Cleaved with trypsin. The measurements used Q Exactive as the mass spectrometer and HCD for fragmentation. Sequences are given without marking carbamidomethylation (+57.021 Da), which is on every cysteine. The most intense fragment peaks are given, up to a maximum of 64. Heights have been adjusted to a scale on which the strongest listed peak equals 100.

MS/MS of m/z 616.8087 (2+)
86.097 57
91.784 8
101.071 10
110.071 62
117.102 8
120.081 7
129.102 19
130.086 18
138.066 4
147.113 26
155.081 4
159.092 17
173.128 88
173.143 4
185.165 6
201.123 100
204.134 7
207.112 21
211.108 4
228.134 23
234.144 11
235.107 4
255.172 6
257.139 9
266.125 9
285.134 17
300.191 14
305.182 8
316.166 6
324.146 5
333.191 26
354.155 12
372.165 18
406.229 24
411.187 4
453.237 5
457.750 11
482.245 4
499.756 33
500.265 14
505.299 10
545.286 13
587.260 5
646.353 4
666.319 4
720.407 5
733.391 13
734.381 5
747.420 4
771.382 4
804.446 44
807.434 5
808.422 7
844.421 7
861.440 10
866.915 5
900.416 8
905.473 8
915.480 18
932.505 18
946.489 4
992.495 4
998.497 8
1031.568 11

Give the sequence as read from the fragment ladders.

The precursor at m/z 616.8087, charge 2+, has a neutral mass of 1231.603 Da.

y-ion ladder, read starting at the C-terminus, from H2O plus a proton (19.018):
y1 147.113: +128.095 = K
y2 333.191: +186.078 = W
y(n) 646.353: +313.162 = a gap, left open
y(n) 733.391: +87.038 = S
y(n) 861.440: +128.049 = Q
y(n) 998.497: +137.057 = H
End of the y ladder to MH+: 234.11 = a gap, perhaps A + Y, or F + S, or H + P

b series, read from the N-terminus, beginning at a proton (1.007):
b2 235.107: +234.100 = a gap, perhaps A + Y, or F + S, or H + P
b3 372.165: +137.058 = H
b5 587.260: +215.095 = a gap, perhaps N + T, or Q + S
b7 771.382: +184.122 = a gap, perhaps A + L/I
b8 900.416: +129.034 = E
Step from the final b ion to the whole peptide (MH+ - H2O): 314.18 = a gap, perhaps K + W

From these steps alone: [234.100]HQS[184.122]EWK.

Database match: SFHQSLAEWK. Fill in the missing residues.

SF weighs 234.100, for the gap of 234.100.
LA weighs 184.121, for the gap of 184.122.
Calculated mass 1231.599 Da; observed 1231.603 Da.

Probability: 99%
Labelled peaks: 86.097 (immonium L/I) | 101.071 (immonium Q) | 110.071 (immonium H) | 120.081 (immonium F) | 129.102 (y1-H2O) | 130.086 (y1-NH3) | 147.113 (y1) | 159.092 (immonium W) | 207.112 (a2) | 235.107 (b2) | 316.166 (y2-NH3) | 333.191 (y2) | 354.155 (b3-H2O) | 372.165 (b3) | 499.756 (y8 2+) | 587.260 (b5) | 646.353 (y5) | 733.391 (y6) | 771.382 (b7) | 844.421 (y7-NH3) | 861.440 (y7) | 900.416 (b8) | 998.497 (y8)
Further peaks fit a co-eluting peptide: SLVQGELVTASK/2 at m/z 616.35, with 201.123 (b2) | 234.144 (y2) | 300.191 (b3) | 305.182 (y3) | 406.229 (y4) | 505.299 (y5) | 747.420 (y7) | 804.446 (y8) | 932.505 (y9) | 1031.568 (y10)